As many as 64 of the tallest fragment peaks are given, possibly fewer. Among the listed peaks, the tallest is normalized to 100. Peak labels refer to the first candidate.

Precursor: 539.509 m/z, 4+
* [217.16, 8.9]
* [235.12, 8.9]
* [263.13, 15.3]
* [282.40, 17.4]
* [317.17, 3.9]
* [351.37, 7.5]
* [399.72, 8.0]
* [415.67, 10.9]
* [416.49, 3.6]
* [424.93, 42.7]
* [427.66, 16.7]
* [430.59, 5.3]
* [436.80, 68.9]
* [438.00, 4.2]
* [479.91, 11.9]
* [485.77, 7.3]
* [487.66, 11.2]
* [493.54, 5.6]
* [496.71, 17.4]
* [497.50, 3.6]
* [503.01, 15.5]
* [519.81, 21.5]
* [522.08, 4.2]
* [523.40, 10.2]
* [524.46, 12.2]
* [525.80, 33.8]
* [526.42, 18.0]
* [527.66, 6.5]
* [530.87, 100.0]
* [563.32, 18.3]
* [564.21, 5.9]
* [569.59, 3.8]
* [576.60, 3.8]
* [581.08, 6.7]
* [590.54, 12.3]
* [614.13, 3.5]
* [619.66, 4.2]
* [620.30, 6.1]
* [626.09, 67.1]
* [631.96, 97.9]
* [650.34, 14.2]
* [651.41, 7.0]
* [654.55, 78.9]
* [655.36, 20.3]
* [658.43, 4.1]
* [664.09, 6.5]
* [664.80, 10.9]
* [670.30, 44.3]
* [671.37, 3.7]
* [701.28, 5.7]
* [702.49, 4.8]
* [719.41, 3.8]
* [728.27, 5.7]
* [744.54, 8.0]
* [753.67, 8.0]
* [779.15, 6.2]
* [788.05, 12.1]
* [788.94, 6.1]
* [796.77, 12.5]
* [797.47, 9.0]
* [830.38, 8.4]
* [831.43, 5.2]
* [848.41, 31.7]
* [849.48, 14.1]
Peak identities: y5 563.32 | y5^2+ 282.40 | y6 +S 650.34 | y8 +PT 848.41 | y8^2+ 424.93 | y16^3+ 631.96 | b2 +FD 263.13 | b5 +WDH 701.28 | b9^2+ 590.54 | b10^2+ +Q 654.55 | b10^3+ 436.80 | y8-18 830.38 | b12-18^2+ 744.54 | a2 235.12 | b13^2+ or y14^2+ 796.77 | y6 13C 651.41 | y8 13C 849.48
Assignment: FDWDHPMHLQPTSPTAFK [near certain, 99%]
Modified residues: none
Molecular formula: C100H139N25O27S
Intensity explained: 44%
Backbone bonds with an ion: 6 of 17
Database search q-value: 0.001
Measured neutral mass: 2154.007 Da

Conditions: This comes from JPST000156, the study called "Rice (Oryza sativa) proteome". The sample under study is from Oryza sativa. Conditions of this sample: material: undifferentiated cultured cells; extract: tryptic digest; fraction: IEF fraction 4. Protease used: trypsin. Instrument: LTQ Orbitrap. Low-resolution MS/MS; allow 0.5 m/z on fragment masses.